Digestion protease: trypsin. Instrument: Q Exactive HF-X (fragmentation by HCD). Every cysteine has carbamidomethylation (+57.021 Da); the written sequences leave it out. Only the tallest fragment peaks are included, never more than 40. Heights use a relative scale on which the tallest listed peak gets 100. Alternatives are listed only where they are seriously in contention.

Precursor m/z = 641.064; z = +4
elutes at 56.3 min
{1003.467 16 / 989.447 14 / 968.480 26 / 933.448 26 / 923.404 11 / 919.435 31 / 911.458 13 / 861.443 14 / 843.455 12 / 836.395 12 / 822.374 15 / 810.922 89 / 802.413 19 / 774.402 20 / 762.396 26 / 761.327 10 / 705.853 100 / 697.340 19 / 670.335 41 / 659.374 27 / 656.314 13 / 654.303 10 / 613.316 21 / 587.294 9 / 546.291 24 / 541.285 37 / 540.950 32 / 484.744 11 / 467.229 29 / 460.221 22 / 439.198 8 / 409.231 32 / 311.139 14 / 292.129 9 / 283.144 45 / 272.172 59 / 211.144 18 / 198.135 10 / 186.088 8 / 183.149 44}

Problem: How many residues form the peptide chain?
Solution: Its length is 23 residues.

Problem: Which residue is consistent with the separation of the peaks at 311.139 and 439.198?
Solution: The interval measures 128.059 and matches glutamine (Q), residue mass 128.059.

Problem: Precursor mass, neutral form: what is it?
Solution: A neutral mass of 2560.227 Da follows from (m/z − 1.00728) × 4.

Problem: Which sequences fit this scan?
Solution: FYQGWSATPIANGSLGHDIHHPR 99%

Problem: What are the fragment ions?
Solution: 183.149 -> int(PI-CO), 186.088 -> int(QG), 211.144 -> int(PI), 272.172 -> y2+, 283.144 -> a2+, 292.129 -> int(YQ), 311.139 -> b2+, 409.231 -> y3+, 439.198 -> b3+, 484.744 -> y8++, 540.950 -> y15+++, 541.285 -> y9++, 546.291 -> y4+, 613.316 -> y11++, 659.374 -> y5+, 670.335 -> y12++, 697.340 -> y13-NH3++, 705.853 -> y13++, 762.396 -> y14++, 774.402 -> y6+, 802.413 -> y15-NH3++, 810.922 -> y15++, 861.443 -> y16++, 911.458 -> y7+, 923.404 -> b8-H2O+, 968.480 -> y8+